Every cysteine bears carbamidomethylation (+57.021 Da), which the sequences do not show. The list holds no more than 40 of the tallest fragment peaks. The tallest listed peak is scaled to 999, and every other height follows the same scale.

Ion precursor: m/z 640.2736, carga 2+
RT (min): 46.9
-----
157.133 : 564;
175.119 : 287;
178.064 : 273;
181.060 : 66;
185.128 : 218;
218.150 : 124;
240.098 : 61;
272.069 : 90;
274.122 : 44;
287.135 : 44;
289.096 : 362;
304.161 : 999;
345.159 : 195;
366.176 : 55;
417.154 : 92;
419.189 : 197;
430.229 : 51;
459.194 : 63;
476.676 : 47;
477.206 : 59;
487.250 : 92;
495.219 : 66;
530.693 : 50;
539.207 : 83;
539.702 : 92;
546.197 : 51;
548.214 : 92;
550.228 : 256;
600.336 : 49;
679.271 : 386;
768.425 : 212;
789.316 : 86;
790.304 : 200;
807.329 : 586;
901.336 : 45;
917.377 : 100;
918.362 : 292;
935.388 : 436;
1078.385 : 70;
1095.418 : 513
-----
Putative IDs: {"ALCQQEMDER": "99%"}
PTMs: only the fixed ones | Molecular formula: C49H82N16O20S2 | Theoretical neutral mass: 1278.5333 Da | Mass error: -0.5 ppm | Share of listed intensity explained: 82% | Cleavages seen: 8 of 9 | From protein: Agmatinase (speB-1, Q5LVU6) | Observed mass: 1278.533 Da | Stretches of unproven order: A1-L2
Fragment matches: 175.119 = y1; 304.161 = y2; 419.189 = y3; 550.228 = y4; 679.271 = y5; 807.329 = y6; 935.388 = y7; 1095.418 = y8; 548.214 = y8^2; 185.128 = b2; 345.159 = b3; 287.135 = y2-NH3; 789.316 = y6-H2O; 790.304 = y6-NH3; 917.377 = y7-H2O; 918.362 = y7-NH3; 459.194 = y7-H2O^2; 1078.385 = y8-NH3; 539.207 = y8-H2O^2; 539.702 = y8-NH3^2; 157.133 = a2; 274.122 = internal-LC; 289.096 = internal-CQ; 417.154 = internal-CQQ; 546.197 = internal-CQQE

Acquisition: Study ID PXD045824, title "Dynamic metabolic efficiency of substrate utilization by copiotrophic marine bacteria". The study's record names Alteromonas macleodii and Ruegeria pomeroyi DSS-3. The sample: strain: DSS-3; material: cells; medium: acetate. Digested with trypsin. The spectra were recorded on Orbitrap Fusion.